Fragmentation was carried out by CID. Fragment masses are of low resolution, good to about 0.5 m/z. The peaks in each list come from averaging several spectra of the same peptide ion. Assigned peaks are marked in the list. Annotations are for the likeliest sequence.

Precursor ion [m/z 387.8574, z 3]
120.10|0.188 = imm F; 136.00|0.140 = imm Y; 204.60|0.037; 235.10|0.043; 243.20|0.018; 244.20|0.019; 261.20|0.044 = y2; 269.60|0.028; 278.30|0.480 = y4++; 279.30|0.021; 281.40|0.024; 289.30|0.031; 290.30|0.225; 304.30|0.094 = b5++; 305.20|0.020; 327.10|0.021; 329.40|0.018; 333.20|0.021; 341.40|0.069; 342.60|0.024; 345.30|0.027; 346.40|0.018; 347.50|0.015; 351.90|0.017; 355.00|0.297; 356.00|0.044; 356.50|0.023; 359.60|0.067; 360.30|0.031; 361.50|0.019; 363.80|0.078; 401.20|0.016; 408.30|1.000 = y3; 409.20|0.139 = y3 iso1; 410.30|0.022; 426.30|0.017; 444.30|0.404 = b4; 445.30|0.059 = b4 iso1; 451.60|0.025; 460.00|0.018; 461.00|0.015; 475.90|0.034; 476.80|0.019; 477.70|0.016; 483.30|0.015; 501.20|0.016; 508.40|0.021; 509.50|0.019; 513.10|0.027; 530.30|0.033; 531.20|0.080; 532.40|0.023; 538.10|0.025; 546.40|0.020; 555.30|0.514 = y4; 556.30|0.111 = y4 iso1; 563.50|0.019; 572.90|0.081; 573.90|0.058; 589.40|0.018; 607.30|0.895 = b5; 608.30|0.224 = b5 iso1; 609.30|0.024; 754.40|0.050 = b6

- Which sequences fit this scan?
  KAEDYFFNK (0.99)

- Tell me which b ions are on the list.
  b4, b5 and b6.